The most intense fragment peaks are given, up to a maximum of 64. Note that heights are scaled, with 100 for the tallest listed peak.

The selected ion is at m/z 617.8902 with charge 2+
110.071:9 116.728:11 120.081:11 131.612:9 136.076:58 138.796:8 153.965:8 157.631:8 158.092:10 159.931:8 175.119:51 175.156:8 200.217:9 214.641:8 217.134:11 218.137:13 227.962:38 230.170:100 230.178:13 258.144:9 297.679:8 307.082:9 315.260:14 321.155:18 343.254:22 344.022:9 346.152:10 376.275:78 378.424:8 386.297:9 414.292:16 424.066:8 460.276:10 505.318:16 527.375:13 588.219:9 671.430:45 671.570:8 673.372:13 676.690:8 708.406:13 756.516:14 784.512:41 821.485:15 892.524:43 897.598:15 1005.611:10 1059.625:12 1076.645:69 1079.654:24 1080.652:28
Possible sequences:
1) (tmt)-LALSGLIYR: 99%
Calculated mass: 1233.7648 Da; Matched intensity: 50%; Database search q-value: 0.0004; Protein: LD17001p (rdog, Q961D3)
Assignments: 136.076 immonium Y; 158.092 y1-NH3; 175.119 y1; 230.170 intact tag; 258.144 internal LSG; 315.260 a1; 321.155 y2-NH3; 343.254 b1; 386.297 a2; 414.292 b2; 527.375 b3; 671.430 b5; 708.406 y6; 756.516 a6; 784.512 b6; 821.485 y7; 892.524 y8; 897.598 b7

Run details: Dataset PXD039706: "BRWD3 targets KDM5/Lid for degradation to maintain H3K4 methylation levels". The biological material was derived from Drosophila melanogaster. Sample details: material: embryos; time: 18-24 h after egg laying; extract: anti-HA immunoprecipitation; mixed conditions: BRWD3-HA IP and Oregon-R control IP, 3 replicates each. Peptides were generated by digestion with trypsin. For these measurements the instrument was Orbitrap Fusion and fragmentation was done by HCD.